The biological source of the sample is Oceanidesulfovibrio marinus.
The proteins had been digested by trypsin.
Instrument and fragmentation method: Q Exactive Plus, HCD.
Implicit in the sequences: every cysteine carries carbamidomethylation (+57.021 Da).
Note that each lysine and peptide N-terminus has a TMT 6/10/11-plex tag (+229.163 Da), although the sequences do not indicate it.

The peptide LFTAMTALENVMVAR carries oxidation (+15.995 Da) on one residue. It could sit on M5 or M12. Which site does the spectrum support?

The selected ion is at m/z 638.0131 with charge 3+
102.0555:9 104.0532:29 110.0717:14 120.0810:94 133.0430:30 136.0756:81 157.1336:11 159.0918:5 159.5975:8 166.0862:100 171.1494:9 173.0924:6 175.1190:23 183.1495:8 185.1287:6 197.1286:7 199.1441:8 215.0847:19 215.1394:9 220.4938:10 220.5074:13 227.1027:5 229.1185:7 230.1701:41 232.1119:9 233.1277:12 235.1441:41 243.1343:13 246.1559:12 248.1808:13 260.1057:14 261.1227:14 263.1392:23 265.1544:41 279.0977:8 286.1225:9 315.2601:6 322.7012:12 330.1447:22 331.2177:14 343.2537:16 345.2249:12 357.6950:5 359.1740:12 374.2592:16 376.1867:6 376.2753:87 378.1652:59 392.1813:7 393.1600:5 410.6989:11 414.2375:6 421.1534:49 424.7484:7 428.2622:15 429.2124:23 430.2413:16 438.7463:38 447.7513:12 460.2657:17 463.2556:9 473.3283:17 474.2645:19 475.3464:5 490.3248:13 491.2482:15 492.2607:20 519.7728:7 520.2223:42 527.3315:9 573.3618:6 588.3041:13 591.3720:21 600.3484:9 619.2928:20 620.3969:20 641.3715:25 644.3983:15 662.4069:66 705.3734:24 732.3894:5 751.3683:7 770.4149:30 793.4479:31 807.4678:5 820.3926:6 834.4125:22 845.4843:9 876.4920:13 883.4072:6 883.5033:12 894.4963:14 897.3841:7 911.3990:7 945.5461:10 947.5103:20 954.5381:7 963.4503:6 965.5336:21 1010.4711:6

Modification site M12, peptide LFTAMTALENVM(ox)VAR. Take y6 at 705.3734, b5 at 793.4479 and y7 at 834.4125: this evidence fits M12 and not M5.

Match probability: 0.99
Peaks accounted for: 102.0555 immonium E | 104.0532 immonium M | 120.0810 immonium F | 175.1190 y1 | 230.1701 intact tag | 246.1559 y2 | 315.2601 a1 | 343.2537 b1 | 345.2249 y3 | 428.2622 y4-CH4SO | 490.3248 b2 | 492.2607 y4 | 527.3315 y5-CH4SO | 573.3618 b3-H2O | 591.3720 b3 | 641.3715 y6-CH4SO | 644.3983 b4-H2O | 662.4069 b4 | 705.3734 y6 | 770.4149 y7-CH4SO | 793.4479 b5 | 834.4125 y7 | 876.4920 b6-H2O | 883.5033 y8-CH4SO | 894.4963 b6 | 954.5381 y9-CH4SO | 965.5336 b7